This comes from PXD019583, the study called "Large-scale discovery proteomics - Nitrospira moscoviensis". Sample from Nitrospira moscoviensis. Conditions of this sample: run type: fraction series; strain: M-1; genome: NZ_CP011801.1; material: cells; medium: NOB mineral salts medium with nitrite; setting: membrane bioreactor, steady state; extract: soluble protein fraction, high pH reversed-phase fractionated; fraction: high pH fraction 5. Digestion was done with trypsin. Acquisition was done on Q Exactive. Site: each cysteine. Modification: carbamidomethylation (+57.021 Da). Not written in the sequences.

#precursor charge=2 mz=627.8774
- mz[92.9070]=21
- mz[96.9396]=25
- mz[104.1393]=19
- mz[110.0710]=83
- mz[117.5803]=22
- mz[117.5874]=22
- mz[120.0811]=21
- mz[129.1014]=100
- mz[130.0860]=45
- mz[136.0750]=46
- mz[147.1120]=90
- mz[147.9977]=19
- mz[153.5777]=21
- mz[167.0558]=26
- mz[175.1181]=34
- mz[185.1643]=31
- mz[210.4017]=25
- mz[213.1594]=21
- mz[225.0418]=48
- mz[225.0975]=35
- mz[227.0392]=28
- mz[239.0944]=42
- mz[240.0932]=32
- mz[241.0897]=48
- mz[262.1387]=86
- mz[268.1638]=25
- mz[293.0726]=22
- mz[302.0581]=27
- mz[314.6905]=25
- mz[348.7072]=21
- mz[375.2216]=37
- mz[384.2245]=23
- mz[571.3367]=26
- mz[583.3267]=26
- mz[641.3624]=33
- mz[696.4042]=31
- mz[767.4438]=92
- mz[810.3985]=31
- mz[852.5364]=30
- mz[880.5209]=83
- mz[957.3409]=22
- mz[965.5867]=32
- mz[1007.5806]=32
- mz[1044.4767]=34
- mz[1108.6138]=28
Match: RLQANLAIIDK
P(correct): 0.99
Modifications: none
Elemental formula: C55H99N17O16
Calculated monoisotopic mass: 1253.7456 Da
Precursor error: -4.2 ppm
Backbone bonds with an ion: 6 of 10
Protein match: Ribose-phosphate pyrophosphokinase (prsA, A0A0K2G8Y7)
Species: Nitrospira moscoviensis
Neutral mass: 1253.740 Da
Order not shown by the fragments: R1-N5
Annotation: y_1-H2O (129.1014), b_7 (767.4438), y_1 (147.1120), y_2 (262.1387), b_8 (880.5209), y_1-NH3 (130.0860), y_3 (375.2216), b_6 (696.4042), a_8 (852.5364), b_10 (1108.6138), b_5 (583.3267), b_7²⁺ (384.2245), b_6²⁺ (348.7072)